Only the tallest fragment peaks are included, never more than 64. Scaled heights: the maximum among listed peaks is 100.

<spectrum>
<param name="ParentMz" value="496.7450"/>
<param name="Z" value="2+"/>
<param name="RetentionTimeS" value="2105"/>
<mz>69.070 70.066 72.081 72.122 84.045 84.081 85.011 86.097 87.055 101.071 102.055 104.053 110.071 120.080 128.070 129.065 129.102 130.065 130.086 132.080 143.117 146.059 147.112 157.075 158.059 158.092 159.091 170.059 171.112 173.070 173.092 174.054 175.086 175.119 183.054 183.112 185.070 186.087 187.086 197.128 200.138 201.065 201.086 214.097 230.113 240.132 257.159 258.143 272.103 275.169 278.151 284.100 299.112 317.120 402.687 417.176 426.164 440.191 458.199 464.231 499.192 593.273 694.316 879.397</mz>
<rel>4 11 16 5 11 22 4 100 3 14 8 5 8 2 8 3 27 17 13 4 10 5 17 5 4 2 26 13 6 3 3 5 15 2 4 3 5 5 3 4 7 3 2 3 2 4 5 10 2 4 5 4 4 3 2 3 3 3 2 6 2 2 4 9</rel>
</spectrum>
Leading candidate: IGQTEWMK (confident)
Elemental formula: C44H69N11O13S
Calculated monoisotopic mass: 991.4797 Da
Matched intensity: 56%
Stretches of unproven order: none
Peak assignments:
- imm(E-H2O), 84.045
- imm(K-NH3), 84.081
- imm(L/I), 86.097
- imm(Q), 101.071
- imm(E), 102.055
- imm(M), 104.053
- y(1)-H2O, 129.102
- y(1)-NH3, 130.086
- a(2), 143.117
- y(1), 147.112
- imm(W), 159.091
- b(2), 171.112
- y(2), 278.151
- y(6)-H2O++, 402.687
- internal TEW, 417.176
- y(3), 464.231
- y(4), 593.273
- y(5), 694.316
- y(7), 879.397

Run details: The sample material stems from Nitrospira moscoviensis. Sample conditions: run type: fraction series; strain: M-1; genome: NZ_CP011801.1; material: cells; medium: NOB mineral salts medium with nitrite; setting: membrane bioreactor, steady state; extract: soluble protein fraction, high pH reversed-phase fractionated; fraction: high pH fraction 4. Proteins were digested with trypsin. Acquired on Q Exactive.